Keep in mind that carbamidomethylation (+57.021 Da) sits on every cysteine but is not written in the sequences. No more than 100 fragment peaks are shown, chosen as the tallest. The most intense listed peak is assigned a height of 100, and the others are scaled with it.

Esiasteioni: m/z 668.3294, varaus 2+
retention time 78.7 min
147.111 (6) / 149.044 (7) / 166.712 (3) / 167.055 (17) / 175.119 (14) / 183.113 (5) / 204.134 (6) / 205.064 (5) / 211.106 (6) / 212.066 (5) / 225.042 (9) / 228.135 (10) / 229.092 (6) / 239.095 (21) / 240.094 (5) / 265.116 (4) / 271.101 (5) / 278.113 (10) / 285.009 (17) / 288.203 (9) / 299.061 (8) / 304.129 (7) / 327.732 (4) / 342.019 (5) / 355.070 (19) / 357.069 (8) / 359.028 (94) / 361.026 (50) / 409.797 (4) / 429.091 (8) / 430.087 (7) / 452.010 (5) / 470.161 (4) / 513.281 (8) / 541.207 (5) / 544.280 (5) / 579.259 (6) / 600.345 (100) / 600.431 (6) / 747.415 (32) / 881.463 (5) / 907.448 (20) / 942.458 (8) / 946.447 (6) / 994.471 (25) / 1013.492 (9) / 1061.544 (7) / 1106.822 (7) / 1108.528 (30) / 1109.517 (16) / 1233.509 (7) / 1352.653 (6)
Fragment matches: 175.119 y1 +R, 288.203 y2 +L, 600.345 y5 +PTN, 747.415 y6 +F, 907.448 y7 +C, 994.471 y8 +S, 1108.528 y9 +N, 228.135 b2 +LN, 211.106 b2-NH3
Call: LNNSCFPTNLR (confident, 99%)
Elemental formula: C56H90N18O18S; Theoretical neutral mass: 1334.6401 Da; Explained intensity: 35%; Bond coverage: 7 of 10; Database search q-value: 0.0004; Source protein: Calcium-binding protein (B9G79_08130, A0A1Z3N7Z8); Residues: 61-71

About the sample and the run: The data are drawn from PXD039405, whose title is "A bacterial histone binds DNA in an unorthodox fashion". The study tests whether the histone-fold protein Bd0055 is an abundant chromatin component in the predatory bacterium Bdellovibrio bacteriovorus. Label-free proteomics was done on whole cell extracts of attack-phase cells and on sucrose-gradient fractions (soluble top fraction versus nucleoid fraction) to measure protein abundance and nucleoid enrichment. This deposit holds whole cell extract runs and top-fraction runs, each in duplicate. Sample conditions: organism: Bdellovibrio bacteriovorus; material: cells; extract: whole cell extract; method: Q Exactive, HCD, 120 min gradient. Proteins were subjected to digestion with trypsin. The method of fragmentation was HCD.